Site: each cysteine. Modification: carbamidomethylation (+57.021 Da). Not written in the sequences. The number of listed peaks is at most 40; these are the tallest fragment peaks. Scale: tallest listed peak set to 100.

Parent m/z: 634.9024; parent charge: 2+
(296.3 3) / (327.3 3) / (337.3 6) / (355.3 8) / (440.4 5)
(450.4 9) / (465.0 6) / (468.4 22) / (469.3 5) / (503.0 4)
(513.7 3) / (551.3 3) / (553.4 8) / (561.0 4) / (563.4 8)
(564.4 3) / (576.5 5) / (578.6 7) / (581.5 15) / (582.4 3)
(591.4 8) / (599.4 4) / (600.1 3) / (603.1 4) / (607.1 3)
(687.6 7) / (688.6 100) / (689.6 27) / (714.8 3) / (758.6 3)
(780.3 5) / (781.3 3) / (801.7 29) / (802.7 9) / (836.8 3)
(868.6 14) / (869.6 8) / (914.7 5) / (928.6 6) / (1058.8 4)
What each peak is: y5 = 591.4 | y6 = 688.6 | y7 = 801.7 | y8 = 914.7 | y10 = 1058.8 | y11^2 = 578.6 | b4 = 355.3 | b5 = 468.4 | b6 = 581.5 | b4-H2O = 337.3 | b5-H2O = 450.4 | b6-H2O = 563.4 | a4 = 327.3 | a5 = 440.4 | a6 = 553.4 | b5 iso1 = 469.3 | b6-H2O iso1 = 564.4 | b6 iso1 = 582.4 | y6 iso1 = 689.6 | y7 iso1 = 802.7
Best hit: IPGSIIPPPLVR(+10)
Certainty: firm
Calculated mass: 1267.7892 Da; Explained intensity: 75%; Cleavages seen: 6 of 11; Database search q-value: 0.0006; Protein: Transcriptional repressor p66 alpha (Gatad2a, Q8CHY6); Position in protein: 210-221; Species: Mus musculus; Order not fixed by the main ion series: G3-S4, P8-R12

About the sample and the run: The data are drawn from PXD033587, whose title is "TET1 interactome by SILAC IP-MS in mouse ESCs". The sample was taken from Mus musculus. The study asks whether TET1 has catalytic activity-independent functions at bivalent genes in mouse embryonic stem cells by mapping its protein interactome. FLAG-tagged TET1 immunoprecipitates were compared with empty-vector immunoprecipitates by SILAC, in two label-swapped biological replicates. Recorded for this sample: material: embryonic stem cells; silac mix: empty vector IP (light) vs Tet1 FLAG IP (heavy). Protein cleavage by trypsin. Fragment spectra were generated by CID and measured on LTQ Orbitrap Velos. Fragment tolerance: 0.5 m/z.